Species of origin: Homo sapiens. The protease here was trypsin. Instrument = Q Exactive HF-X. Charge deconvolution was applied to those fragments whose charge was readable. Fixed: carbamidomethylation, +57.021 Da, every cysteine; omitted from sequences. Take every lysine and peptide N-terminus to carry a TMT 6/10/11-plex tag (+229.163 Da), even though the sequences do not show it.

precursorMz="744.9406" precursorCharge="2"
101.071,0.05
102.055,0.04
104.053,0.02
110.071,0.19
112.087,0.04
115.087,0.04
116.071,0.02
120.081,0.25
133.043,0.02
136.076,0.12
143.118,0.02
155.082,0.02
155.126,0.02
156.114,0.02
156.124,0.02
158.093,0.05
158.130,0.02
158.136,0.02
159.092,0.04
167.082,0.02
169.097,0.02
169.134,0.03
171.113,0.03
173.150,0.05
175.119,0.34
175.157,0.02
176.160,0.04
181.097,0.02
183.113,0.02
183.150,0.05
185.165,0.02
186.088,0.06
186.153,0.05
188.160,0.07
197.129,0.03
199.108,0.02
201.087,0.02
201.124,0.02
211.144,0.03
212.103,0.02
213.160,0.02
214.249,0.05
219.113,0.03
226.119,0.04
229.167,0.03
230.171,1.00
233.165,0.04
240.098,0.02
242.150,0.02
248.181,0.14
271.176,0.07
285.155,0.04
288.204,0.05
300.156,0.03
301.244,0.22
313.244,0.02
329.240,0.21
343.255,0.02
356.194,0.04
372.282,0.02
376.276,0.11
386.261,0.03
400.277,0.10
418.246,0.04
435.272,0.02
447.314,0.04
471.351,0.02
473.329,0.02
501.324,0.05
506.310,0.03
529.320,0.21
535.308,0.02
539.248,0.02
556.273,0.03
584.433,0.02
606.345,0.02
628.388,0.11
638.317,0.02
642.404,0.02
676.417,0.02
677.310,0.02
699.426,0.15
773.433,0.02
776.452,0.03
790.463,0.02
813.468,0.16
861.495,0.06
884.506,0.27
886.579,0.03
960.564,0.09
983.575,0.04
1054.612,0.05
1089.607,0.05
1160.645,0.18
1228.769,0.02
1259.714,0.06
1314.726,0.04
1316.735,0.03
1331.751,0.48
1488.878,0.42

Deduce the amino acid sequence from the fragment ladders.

Neutral mass 1487.867 Da (precursor m/z 744.9406, 2+).

With water plus a proton (19.018) as the starting point, the y ladder from the C-terminus reads:
y1 175.119: +156.101 = R
y2 288.204: +113.085 = L/I
y3 435.272: +147.068 = F
y4 506.310: +71.038 = A
y6 676.417: +170.107 = a mass that would fit A + V, or G + L/I
y7 790.463: +114.046 = N
y8 861.495: +71.032 = A
y9 960.564: +99.069 = V
y10 1089.607: +129.043 = E
y11 1160.645: +71.038 = A
Step from the final y ion to the whole peptide (MH+): 328.23 = V with the terminal +229.16

The b series is read from the N-terminus and starts from a proton (1.007):
b1 329.240: +328.233 = V with the terminal +229.16
b2 400.277: +71.037 = A
b3 529.320: +129.043 = E
b4 628.388: +99.068 = V
b5 699.426: +71.038 = A
b6 813.468: +114.042 = N
b7 884.506: +71.038 = A
b8 983.575: +99.069 = V
b9 1054.612: +71.037 = A
Step from the last b ion to MH+ less water: 416.25 = an unread stretch

For the matched peptide, VAEVANAVAFIR, the calculated mass is 1487.866 Da. The masses do not tell L from I, so that choice is not read from the ladders.

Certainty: 99%
Explained peaks: y(1) at 175.119, y(2) at 288.204, y(3) at 435.272, y(4) at 506.310, y(6) at 676.417, y(7) at 790.463, y(8) at 861.495, y(9) at 960.564, y(10) at 1089.607, y(11) at 1160.645, b(1) at 329.240, b(2) at 400.277, b(3) at 529.320, b(4) at 628.388, b(5) at 699.426, b(6) at 813.468, b(7) at 884.506, b(8) at 983.575, b(9) at 1054.612, y(1)-NH3 at 158.093, y(2)-NH3 at 271.176, y(3)-NH3 at 418.246, y(7)-NH3 at 773.433, a(1) at 301.244, a(2) at 372.282, a(3) at 501.324, p at 1488.878, AVA internal at 242.150, VAN internal at 285.155, AEV internal at 300.156, VANA internal at 356.194, immonium E at 102.055, immonium R-NH3 at 112.087, immonium F at 120.081, intact tag at 230.171